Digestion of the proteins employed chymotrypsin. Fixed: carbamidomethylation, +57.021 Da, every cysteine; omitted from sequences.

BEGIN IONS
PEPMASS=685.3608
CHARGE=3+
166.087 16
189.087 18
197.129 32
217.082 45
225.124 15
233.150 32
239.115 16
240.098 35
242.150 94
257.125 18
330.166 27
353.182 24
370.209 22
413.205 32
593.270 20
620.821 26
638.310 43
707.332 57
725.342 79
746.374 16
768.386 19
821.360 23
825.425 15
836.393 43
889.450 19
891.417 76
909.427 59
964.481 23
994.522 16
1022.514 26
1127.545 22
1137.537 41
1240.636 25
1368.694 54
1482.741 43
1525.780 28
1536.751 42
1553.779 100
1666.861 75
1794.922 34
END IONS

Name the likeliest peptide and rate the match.
#1 SDRSFKDKYLQNAIQQL	very high, 99%

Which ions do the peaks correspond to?
1553.779: b13, 242.150: y2-18, 1666.861: b14, 1368.694: b11, 836.393: b7, 1482.741: b12, 1536.751: b13-17, 1794.922: b15, 1525.780: a13, 620.821: b10(2+), 1240.636: b10, 964.481: b8, 1127.545: b9, 370.209: y3-18, 593.270: b5, 768.386: b13-18(2+), 889.450: b15-17(2+), 825.425: b14-17(2+)

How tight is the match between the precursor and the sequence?
Referenced to the computed m/z of 685.3604, the error is +0.6 ppm.

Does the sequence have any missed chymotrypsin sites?
Missed cleavages: 3; C-terminal to F5, Y9 and L10.